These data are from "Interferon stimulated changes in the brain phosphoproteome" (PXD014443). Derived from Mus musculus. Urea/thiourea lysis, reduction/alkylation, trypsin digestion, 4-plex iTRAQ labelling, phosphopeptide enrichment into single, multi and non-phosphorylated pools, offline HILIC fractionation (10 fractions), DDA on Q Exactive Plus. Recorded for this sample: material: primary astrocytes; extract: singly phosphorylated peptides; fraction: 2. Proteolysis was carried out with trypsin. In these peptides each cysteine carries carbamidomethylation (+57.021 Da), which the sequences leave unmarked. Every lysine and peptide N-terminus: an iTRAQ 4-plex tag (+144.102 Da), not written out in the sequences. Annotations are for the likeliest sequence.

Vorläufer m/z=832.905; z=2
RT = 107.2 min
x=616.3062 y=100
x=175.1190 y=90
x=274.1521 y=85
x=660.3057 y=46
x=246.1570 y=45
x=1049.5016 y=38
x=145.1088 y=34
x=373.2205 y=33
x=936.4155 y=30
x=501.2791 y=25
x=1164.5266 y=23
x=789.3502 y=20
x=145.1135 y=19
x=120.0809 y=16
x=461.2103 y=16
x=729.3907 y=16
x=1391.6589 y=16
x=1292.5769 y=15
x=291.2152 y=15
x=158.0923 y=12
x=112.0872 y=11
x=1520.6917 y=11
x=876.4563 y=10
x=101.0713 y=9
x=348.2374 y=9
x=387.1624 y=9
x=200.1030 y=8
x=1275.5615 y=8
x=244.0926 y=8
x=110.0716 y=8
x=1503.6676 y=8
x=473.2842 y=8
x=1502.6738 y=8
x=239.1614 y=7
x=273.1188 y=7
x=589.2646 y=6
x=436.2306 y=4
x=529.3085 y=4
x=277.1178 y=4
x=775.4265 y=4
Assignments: y1 at 175.1190 | y4 at 461.2103 | y5 at 589.2646 | y6 at 660.3057 | y7 at 789.3502 | y8 at 936.4155 | y9 at 1049.5016 | y10 at 1164.5266 | y11 at 1292.5769 | y12 at 1391.6589 | b1 at 274.1521 | b2 at 373.2205 | b3 at 501.2791 | b4 at 616.3062 | b5 at 729.3907 | b6 at 876.4563 | y1-NH3 at 158.0923 | y2-NH3 at 273.1188 | y3-NH3 at 387.1624 | y11-NH3 at 1275.5615 | a1 at 246.1570 | a3 at 473.2842 | internal AQ at 200.1030 | internal QD at 244.0926 | internal FE at 277.1178 | imm Q at 101.0713 | imm R-NH3 at 112.0872 | imm F at 120.0809 | tag ion at 145.1088
Ranked matches:
1. EVQDLFEAQGNDR, 0.99
PTMs: only the fixed ones
Chemical formula: C67[13C]3H109N20[15N]O26
Monoisotopic mass: 1663.7924 Da
Matched intensity: 89%
Cleavages seen: 10 of 12
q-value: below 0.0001
Organism: Mus musculus
Observed mass: 1663.795 Da